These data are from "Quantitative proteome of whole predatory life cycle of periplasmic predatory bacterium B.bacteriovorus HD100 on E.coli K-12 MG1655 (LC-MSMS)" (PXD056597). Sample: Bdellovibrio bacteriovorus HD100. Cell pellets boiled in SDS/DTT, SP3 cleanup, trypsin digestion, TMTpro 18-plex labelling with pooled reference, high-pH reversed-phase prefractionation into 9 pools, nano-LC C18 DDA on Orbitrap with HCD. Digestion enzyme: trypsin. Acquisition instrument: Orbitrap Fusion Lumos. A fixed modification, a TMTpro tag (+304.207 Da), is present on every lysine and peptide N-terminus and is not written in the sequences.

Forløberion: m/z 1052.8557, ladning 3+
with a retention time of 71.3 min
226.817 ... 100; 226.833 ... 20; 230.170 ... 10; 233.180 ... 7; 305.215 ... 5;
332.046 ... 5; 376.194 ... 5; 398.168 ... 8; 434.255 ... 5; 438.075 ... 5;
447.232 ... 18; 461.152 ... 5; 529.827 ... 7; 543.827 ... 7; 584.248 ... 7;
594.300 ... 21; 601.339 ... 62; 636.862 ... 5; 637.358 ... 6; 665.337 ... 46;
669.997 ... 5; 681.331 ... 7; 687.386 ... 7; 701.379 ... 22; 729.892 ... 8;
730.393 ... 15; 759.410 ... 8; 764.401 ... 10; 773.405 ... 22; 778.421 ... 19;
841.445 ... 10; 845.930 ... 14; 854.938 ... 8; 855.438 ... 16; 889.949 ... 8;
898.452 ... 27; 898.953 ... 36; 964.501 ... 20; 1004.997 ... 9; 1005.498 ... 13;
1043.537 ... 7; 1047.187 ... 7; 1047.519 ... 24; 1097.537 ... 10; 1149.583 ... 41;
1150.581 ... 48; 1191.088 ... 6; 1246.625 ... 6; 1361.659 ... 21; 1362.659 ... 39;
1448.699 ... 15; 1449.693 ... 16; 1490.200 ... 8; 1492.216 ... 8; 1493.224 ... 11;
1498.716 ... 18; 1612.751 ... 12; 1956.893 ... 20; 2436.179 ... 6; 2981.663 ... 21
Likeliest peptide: EKGYDAEGSYSPDGQWIAFASNR
Conf.: very high, 99%
Mods: only the fixed ones; Theoretical neutral mass: 3155.5445 Da; Error: +0.2 ppm; Explained intensity: 57%; Bonds covered: 16 of 22; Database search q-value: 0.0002; Protein match: Component of the Tol biopolymer transport system (Bd2053, Q6MLF8); Precursor neutral mass: 3155.545 Da
Annotation: 376.194 [y3 +SNR] | 447.232 [y4 +A] | 594.300 [y5 +F] | 665.337 [y6 +A] | 778.421 [y7 +I] | 964.501 [y8 +W] | 1149.583 [y10 +GQ] | 1361.659 [y12 +PD] | 681.331 [y12^2] | 1448.699 [y13 +S] | 434.255 [b1 +E] | 543.827 [b4^2 +KGY] | 601.339 [b5^2 +D] | 636.862 [b6^2 +A] | 701.379 [b7^2 +E] | 729.892 [b8^2 +G] | 773.405 [b9^2 +S] | 854.938 [b10^2 +Y] | 898.452 [b11^2 +S] | 1246.625 [b17^2] | 764.401 [b9-18^2] | 845.930 [b10-18^2] | 889.949 [b11-17^2] | 1047.187 [parent-17^3] | 398.168 [internal-PDGQ] | 584.248 [internal-PDGQW] | 305.215 [whole tag] | 855.438 [b10^2+i] | 898.953 [b11^2+i] | 1150.581 [y10+i] | 1449.693 [y13+i]